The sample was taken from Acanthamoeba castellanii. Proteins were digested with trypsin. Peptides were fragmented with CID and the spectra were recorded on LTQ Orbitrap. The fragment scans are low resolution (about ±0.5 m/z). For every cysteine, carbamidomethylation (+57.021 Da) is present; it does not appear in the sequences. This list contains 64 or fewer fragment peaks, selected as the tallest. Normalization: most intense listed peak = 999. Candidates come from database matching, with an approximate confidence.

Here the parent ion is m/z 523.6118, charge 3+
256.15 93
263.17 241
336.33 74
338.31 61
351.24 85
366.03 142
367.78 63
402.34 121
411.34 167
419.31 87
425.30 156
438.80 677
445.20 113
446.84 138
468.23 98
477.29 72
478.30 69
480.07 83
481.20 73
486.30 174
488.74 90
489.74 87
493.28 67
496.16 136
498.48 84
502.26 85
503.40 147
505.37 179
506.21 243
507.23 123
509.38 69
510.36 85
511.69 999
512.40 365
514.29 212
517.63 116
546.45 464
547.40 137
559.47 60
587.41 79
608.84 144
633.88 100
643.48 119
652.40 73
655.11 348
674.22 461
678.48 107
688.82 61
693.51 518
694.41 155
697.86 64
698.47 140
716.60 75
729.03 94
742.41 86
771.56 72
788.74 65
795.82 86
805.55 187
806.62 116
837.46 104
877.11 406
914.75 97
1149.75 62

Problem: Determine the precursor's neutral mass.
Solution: Applying (m/z − 1.00728) × 3 yields 1567.814 Da.

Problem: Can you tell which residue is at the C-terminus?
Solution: Arginine (R).

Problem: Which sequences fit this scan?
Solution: LFTFPAGAAFGSVQR
Estimated probability: 0.99

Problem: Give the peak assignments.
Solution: 367.78 (b7(2+)); 402.34 (y3); 438.80 (b9(2+)); 446.84 (y9(2+)); 503.40 (b10-H2O(2+)); 509.38 (b4); 512.40 (b10(2+)); 546.45 (y5); 547.40 (y5 iso1); 633.88 (b13(2+)); 655.11 (y13(2+)); 693.51 (y6); 694.41 (y6 iso1); 697.86 (b14(2+)); 716.60 (b7-H2O); 805.55 (b8); 806.62 (b8 iso1); 1149.75 (b12-H2O)

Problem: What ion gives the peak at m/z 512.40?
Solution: The peak at m/z 512.40 belongs to b10(2+), i.e. the first 10 residues (LFTFPAGAAF), charge 2+.

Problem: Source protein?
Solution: Leucine-binding protein domain-containing protein (ACA1_109120, L8GCL7), residues 106 to 120.

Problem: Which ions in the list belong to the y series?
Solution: y3, y5, y6, y9 and y13.